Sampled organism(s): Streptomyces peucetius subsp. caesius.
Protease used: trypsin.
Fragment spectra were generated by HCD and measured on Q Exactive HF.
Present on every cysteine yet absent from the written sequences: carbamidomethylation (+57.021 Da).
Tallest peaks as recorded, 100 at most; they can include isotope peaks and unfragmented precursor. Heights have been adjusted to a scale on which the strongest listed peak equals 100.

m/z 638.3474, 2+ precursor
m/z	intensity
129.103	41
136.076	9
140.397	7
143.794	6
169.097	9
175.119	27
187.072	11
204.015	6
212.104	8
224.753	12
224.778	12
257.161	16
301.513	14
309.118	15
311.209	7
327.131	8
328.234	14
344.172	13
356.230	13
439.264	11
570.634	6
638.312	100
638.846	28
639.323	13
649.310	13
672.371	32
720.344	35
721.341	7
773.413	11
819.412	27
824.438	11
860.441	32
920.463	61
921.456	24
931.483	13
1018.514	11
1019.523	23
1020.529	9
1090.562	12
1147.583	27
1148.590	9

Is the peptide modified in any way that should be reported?
The answer is no.

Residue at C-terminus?
Arginine [R].

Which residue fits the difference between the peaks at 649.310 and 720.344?
Taking the difference yields 71.034, in agreement with alanine (A), residue mass 71.037.

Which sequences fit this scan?
1. KGAVTVATNMAGR [0.99]

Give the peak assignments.
mz,ion
169.097,b2-NH3
175.119,y1
257.161,b3
328.234,a4
356.230,b4
439.264,b5-H2O
649.310,y6
720.344,y7
721.341,y7 isotope
819.412,y8
920.463,y9
1019.523,y10
1020.529,y10 isotope
1090.562,y11
1147.583,y12
1148.590,y12 isotope
Likely interfering peptide: EGASASTPSLAER [z=2] - b2 187.072, y6 672.371, y7 773.413, y8 860.441, y9 931.483, y10 1018.514